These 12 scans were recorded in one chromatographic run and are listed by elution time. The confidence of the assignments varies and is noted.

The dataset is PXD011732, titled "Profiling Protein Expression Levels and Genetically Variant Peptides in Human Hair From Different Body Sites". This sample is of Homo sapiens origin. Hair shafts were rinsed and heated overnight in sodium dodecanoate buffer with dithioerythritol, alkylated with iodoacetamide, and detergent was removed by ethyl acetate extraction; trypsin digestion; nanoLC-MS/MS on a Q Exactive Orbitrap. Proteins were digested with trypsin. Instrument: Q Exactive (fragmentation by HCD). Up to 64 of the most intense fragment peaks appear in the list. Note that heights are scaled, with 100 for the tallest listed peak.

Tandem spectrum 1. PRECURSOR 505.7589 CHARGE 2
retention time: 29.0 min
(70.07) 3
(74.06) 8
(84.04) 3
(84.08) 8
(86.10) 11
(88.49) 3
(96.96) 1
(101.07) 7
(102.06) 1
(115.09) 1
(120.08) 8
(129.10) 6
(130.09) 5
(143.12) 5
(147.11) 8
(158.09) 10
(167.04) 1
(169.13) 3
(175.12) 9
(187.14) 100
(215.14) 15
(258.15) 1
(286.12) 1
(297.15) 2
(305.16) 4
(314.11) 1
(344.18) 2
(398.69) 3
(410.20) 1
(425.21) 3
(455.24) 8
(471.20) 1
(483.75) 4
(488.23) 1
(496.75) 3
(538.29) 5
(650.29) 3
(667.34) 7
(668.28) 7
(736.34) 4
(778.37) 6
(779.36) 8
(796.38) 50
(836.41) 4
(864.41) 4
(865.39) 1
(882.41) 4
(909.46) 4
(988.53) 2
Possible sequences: unidentified
Neutral mass: 1009.503 Da

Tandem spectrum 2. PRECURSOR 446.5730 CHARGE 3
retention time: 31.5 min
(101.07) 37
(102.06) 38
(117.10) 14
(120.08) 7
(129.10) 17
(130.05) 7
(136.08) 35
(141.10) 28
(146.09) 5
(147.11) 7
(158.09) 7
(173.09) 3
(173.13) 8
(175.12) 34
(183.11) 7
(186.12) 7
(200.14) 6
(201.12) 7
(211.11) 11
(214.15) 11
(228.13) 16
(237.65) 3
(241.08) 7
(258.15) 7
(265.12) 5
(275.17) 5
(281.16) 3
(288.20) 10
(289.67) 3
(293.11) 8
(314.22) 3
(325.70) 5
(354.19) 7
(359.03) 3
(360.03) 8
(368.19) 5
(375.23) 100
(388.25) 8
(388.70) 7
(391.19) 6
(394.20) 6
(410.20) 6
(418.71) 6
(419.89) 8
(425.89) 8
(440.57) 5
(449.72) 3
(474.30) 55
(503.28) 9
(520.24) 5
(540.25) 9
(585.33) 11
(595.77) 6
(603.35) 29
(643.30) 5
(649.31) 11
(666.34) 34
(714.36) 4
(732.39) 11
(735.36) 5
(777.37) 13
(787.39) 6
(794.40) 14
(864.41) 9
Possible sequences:
#1 KK(cam)YEEEVSLR (35%)
#2 K(cam)KYEEEVSLR (15%)
#3 (cam)-KKYEEEVSLR (15%)
#4 KKYE(cam)EEVSLR (5%)
Neutral mass: 1336.697 Da
Peak identities (first sequence): y3 at 375.23, y4 at 474.30, immonium E at 102.06, immonium Y at 136.08, y1 at 175.12, y5 at 603.35, y6 at 732.39, y5-18 at 585.33, y2 at 288.20, b6 at 864.41, int. YE at 293.11, int. SL-28 at 173.13, int. SL-18 at 183.11, y1-17 at 158.09, int. SL at 201.12, int. YE-28 at 265.12, parent-18^3 at 440.57, b5^2 at 368.19, y4^2 at 237.65, b2 at 314.22

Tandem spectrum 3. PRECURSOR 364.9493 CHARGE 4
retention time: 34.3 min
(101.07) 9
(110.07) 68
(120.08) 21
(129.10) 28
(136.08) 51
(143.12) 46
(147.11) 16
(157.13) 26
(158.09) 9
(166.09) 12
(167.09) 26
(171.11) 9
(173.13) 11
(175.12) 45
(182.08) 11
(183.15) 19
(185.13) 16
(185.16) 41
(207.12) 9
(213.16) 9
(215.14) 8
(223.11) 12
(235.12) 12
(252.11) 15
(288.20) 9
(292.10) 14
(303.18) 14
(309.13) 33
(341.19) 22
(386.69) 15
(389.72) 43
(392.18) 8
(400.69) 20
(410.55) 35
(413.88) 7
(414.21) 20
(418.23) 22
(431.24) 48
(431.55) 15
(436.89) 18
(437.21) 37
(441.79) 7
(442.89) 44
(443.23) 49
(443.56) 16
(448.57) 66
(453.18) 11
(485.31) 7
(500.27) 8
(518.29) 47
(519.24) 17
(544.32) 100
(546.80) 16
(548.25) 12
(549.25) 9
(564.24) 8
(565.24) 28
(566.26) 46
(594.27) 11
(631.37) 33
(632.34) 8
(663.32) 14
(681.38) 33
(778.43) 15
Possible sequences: not identified
Neutral mass: 1455.768 Da

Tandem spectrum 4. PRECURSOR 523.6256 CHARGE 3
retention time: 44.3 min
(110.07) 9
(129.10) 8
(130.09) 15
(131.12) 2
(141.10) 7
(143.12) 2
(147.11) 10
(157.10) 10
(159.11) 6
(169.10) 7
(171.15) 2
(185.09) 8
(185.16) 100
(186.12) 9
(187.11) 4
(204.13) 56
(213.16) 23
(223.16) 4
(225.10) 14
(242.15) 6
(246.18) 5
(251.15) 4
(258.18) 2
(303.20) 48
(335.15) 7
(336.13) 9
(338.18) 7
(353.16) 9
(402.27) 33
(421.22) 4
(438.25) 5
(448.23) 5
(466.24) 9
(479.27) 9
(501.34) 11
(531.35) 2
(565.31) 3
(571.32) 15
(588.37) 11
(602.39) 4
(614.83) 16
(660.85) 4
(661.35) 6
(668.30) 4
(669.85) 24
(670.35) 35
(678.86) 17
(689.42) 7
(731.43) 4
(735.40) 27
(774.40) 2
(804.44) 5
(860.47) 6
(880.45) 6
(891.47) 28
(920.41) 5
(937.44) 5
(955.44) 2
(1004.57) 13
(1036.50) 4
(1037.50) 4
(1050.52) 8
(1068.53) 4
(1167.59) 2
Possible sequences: no reliable match
Neutral mass: 1567.855 Da

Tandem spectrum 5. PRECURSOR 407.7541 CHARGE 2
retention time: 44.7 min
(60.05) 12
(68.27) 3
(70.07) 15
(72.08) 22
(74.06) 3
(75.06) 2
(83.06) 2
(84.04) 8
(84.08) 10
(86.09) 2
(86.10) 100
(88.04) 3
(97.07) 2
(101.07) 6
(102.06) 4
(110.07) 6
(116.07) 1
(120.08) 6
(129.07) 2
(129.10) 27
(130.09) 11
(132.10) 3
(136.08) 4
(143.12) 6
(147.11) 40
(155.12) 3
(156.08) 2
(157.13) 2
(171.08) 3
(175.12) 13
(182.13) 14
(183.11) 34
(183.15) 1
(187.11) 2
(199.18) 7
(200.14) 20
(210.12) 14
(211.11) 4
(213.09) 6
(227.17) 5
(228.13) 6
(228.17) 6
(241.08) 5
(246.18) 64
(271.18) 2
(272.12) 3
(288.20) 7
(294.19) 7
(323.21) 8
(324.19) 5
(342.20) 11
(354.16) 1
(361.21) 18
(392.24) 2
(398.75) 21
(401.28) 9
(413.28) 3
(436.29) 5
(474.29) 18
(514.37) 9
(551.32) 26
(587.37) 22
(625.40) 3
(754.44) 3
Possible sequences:
#1 QVLLDVK (99%)
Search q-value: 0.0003; Neutral mass: 813.494 Da
Peak identities: immonium L/I at 86.10, y2 at 246.18, y1 at 147.11, y1-18 at 129.10, b5-18 at 551.32, immonium V at 72.08, y5 at 587.37, parent-18^2 at 398.75, a2 at 200.14, y4 at 474.29, y3 at 361.21, b2-18 at 210.12, y1-17 at 130.09, int. LLD at 342.20, immonium K-17 at 84.08, immonium Q-17 at 84.04, b3-18 at 323.21, y5^2 at 294.19, int. LL-28 at 199.18, b2 at 228.13, y2-18 at 228.17, a1 at 101.07, b3-17 at 324.19, b4-18 at 436.29, int. LL at 227.17, b2-17 at 211.11, immonium D at 88.04

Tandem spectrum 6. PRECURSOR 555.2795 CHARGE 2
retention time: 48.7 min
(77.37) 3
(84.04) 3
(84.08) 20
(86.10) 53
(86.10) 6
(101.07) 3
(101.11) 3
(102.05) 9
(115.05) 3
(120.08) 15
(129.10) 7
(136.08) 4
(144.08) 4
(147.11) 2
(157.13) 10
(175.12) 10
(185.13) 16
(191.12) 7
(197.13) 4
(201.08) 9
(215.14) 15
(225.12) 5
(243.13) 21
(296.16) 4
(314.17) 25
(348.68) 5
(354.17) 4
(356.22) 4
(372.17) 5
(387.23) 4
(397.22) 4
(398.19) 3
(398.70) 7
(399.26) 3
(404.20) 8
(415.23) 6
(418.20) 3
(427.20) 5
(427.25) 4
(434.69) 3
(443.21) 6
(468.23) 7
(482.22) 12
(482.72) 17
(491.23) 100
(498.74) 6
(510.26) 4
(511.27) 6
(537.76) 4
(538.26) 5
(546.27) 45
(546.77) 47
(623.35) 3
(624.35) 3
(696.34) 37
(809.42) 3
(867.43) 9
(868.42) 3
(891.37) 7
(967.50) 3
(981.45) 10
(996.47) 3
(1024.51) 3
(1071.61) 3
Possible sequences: no reliable match
Neutral mass: 1108.544 Da

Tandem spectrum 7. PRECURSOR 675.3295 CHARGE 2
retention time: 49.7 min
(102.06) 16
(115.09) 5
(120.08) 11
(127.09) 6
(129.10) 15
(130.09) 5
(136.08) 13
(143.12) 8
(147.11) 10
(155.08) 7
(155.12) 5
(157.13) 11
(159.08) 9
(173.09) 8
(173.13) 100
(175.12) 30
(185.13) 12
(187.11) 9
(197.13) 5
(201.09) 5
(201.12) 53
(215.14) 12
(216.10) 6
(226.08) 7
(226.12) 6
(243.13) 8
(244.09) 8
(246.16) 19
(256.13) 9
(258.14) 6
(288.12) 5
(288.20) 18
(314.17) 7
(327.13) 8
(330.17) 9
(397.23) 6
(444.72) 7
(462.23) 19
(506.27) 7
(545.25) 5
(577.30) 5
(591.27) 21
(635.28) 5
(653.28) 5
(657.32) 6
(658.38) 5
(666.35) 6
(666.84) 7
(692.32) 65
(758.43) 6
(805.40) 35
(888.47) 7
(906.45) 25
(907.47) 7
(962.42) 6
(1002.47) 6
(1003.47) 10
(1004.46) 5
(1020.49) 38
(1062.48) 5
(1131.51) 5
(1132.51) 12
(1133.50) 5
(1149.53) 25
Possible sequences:
#1 SLENTLTESEAR (99%)
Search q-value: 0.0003; Neutral mass: 1348.644 Da
Peak identities: a2 at 173.13, y6 at 692.32, b2 at 201.12, y9 at 1020.49, y7 at 805.40, y1 at 175.12, y8 at 906.45, y10 at 1149.53, y5 at 591.27, y2 at 246.16, y4 at 462.23, immonium E at 102.06, int. TL at 215.14, y10-17 at 1132.51, y9-17 at 1003.47, b3 at 330.17, int. EA-28 at 173.09, int. LE at 243.13, int. EN at 244.09, int. EN-18 at 226.08, y8-18^2 at 444.72, int. NT at 216.10, int. SEA at 288.12, b5 at 545.25, int. EA at 201.09, int. TL-18 at 197.13

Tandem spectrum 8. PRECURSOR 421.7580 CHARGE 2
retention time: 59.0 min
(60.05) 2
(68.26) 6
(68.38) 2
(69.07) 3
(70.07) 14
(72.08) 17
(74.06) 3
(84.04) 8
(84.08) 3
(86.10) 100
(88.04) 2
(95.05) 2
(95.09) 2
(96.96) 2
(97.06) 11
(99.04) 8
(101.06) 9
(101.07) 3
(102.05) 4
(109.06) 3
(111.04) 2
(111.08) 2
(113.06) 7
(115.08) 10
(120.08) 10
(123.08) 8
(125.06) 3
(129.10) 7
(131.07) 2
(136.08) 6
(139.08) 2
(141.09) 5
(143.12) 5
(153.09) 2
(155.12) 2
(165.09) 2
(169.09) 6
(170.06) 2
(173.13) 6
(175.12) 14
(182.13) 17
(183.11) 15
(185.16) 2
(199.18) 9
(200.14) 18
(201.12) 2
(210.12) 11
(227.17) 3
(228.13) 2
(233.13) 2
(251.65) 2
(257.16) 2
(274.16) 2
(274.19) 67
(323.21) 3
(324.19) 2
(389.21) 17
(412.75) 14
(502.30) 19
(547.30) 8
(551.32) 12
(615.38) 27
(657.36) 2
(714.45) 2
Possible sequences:
#1 QVLLDVR (99%)
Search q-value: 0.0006; Neutral mass: 841.501 Da
Peak identities: immonium L/I at 86.10, y2 at 274.19, y5 at 615.38, y4 at 502.30, a2 at 200.14, immonium V at 72.08, y3 at 389.21, parent-18^2 at 412.75, y1 at 175.12, b5-18 at 551.32, b2-18 at 210.12, int. LL-28 at 199.18, immonium Q-17 at 84.04, b3-18 at 323.21, a1 at 101.07, int. LL at 227.17, y4^2 at 251.65, b2 at 228.13, immonium D at 88.04, y6 at 714.45, y2-17 at 257.16, b3-17 at 324.19

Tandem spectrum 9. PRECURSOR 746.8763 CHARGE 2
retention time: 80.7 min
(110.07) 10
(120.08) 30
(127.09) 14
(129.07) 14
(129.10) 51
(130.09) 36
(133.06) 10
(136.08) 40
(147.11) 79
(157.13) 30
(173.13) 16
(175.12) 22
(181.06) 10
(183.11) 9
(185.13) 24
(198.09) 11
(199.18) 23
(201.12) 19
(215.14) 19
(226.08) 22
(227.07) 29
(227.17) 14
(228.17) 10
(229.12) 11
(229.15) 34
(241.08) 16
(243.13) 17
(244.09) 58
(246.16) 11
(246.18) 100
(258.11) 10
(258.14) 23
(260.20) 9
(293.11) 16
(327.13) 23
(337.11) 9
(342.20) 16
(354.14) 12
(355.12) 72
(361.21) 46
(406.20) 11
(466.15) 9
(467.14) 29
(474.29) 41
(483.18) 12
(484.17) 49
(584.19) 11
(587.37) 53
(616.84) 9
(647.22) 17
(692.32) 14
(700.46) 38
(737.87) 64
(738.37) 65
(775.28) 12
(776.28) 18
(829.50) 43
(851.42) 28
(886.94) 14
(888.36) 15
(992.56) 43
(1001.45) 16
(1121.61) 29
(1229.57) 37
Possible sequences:
#1 QN(deam)QEYEILLDVK (99%)
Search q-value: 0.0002; Neutral mass: 1491.738 Da
Peak identities: y2 at 246.18, y1 at 147.11, b3-17 at 355.12, parent-18^2 13C at 738.37, parent-18^2 at 737.87, b2 at 244.09, y5 at 587.37, y1-18 at 129.10, b4-17 at 484.17, y3 at 361.21, y8 at 992.56, y7 at 829.50, y4 at 474.29, immonium Y at 136.08, y6 at 700.46, b10-18 at 1229.57, y1-17 at 130.09, y2-17 at 229.15, b2-17 at 227.07, y9 at 1121.61, int. IL-28 at 199.18, b2-18 at 226.08, int. LD-28 at 201.12, int. EI-28 at 215.14, b6-17 at 776.28, b5-17 at 647.22, int. EI at 243.13, int. LLD at 342.20, b8-18 at 1001.45, int. EY at 293.11, int. IL at 227.17, b3-18 at 354.14, b6-18 at 775.28, b4-18 at 483.18, int. YEI at 406.20, int. LD at 229.12, int. QE at 258.11, y2-18 at 228.17

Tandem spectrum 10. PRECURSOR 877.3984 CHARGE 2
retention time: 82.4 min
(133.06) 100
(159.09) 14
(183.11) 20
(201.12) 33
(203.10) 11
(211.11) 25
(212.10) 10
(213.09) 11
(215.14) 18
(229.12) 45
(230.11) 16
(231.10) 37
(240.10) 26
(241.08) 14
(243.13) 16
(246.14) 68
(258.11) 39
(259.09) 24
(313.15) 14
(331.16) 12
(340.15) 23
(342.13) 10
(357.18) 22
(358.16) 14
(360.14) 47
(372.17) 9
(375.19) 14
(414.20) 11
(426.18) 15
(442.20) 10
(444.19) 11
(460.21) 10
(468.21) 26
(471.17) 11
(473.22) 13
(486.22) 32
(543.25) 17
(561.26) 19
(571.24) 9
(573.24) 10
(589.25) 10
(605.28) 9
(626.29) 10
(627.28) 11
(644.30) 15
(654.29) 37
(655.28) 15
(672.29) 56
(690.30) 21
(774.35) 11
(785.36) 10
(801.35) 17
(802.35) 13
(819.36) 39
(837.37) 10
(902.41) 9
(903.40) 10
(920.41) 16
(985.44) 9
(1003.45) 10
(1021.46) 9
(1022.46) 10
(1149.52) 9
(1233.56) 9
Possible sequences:
#1 EVEQWFTTQTEELN (99%)
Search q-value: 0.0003; Neutral mass: 1752.782 Da
Peak identities: y1 at 133.06, y2 at 246.14, b5 at 672.29, int. TEE at 360.14, b2 at 229.12, int. EQ at 258.11, b6 at 819.36, int. TE at 231.10, b5-18 at 654.29, a2 at 201.12, b4 at 486.22, int. EQ-18 at 240.10, b4-18 at 468.21, b2-18 at 211.11, int. EE at 259.09, b3-18 at 340.15, y3-18 at 357.18, int. EL-28 at 215.14, b6-18 at 801.35, int. TQ at 230.11, int. EL at 243.13, b7 at 920.41, a5 at 644.30, int. EQW-18 at 426.18, y3 at 375.19, int. TTQ-18 at 313.15, int. EE-18 at 241.08, b3 at 358.16, immonium W at 159.09, b6-17 at 802.35, int. TEEL at 473.22, int. TTQ at 331.16, int. TT at 203.10, int. TE-18 at 213.09, int. EQW at 444.19, b8 13C at 1022.46, int. TQ-18 at 212.10, b8-18 at 1003.45, int. TEE-18 at 342.13, b7-18 at 902.41, y5 at 605.28, b8 at 1021.46, b9 at 1149.52, int. EEL at 372.17

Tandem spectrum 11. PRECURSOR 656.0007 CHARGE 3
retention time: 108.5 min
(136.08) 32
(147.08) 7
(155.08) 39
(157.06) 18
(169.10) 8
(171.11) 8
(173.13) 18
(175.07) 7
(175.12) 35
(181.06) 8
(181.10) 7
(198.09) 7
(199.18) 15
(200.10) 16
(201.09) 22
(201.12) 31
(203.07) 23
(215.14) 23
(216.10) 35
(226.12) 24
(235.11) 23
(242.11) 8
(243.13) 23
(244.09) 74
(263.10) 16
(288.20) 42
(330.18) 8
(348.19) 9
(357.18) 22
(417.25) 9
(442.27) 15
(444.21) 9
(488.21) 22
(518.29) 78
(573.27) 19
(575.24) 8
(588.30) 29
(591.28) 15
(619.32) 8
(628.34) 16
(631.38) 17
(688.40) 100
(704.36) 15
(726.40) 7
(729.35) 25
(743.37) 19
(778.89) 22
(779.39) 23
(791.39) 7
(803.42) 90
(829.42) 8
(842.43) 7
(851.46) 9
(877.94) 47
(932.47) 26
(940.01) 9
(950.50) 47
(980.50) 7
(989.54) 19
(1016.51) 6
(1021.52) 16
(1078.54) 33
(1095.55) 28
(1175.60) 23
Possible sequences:
#1 N(deam)QISFISPGAFN(deam)GLTELR (70%)
#2 NQ(deam)ISFISPGAFN(deam)GLTELR (30%)
Neutral mass: 1964.980 Da
Peak identities (first sequence): y6 at 688.40, y7 at 803.42, y4 at 518.29, b2 at 244.09, y8 at 950.50, y2 at 288.20, int. PG at 155.08, y1 at 175.12, a2 at 216.10, y10 at 1078.54, int. IS at 201.12, y11^2 at 588.30, y8-18 at 932.47, int. PGA at 226.12, int. SF at 235.11, int. LT at 215.14, y11 at 1175.60, int. EL at 243.13, int. PGAFN(deam) at 488.21, b3 at 357.18, b5-18 at 573.27, int. IS-28 at 173.13, y5 at 631.38, int. FN(deam) at 263.10, y9 at 1021.52, b6 at 704.36, b5 at 591.28, y3 at 417.25, b4 at 444.21, int. ISF at 348.19, int. SPG at 242.11, int. ISF-18 at 330.18, int. GL at 171.11, b7 at 791.39, b10 at 1016.51

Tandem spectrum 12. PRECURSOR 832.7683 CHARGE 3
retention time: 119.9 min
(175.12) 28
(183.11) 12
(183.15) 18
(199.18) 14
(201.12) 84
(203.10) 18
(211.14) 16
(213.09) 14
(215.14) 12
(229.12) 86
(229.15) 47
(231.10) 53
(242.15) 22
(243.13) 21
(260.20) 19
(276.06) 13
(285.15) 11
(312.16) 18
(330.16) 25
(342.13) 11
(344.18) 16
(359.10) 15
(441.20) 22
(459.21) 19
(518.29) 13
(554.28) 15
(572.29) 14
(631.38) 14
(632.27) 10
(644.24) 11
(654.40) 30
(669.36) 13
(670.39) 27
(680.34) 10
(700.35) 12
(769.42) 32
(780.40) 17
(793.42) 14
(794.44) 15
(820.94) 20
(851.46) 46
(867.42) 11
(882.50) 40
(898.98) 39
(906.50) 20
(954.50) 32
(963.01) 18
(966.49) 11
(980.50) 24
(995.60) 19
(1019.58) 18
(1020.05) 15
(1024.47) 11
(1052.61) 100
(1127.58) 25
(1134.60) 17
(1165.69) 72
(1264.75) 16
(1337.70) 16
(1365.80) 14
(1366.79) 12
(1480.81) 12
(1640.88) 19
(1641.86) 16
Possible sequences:
#1 VETELQGVC(cam)DTVLGLLDSH(cam)LIK (70%)
Neutral mass: 2495.283 Da
Peak identities: y9 at 1052.61, b2 at 229.12, a2 at 201.12, y10 at 1165.69, int. ET at 231.10, y7 at 882.50, y16^2 at 898.98, y6 at 769.42, y17-17^2 at 954.50, y5 at 654.40, b3 at 330.16, int. LQ at 242.15, b4-18 at 441.20, int. EL at 243.13, y14^2 at 820.94, y8 at 995.60, y14 at 1640.88, b4 at 459.21, y2 at 260.20, b3-18 at 312.16, int. ET-28 at 203.10, y17^2 at 963.01, y20^2 at 1134.60, int. TEL at 344.18, y11 at 1264.75, b5-18 at 554.28, b5 at 572.29, y12 at 1365.80, int. ET-18 at 213.09, y9-17^2 at 518.29, int. C(cam)D at 276.06, int. EL-28 at 215.14, b6 at 700.35, y13 at 1480.81, int. QGV at 285.15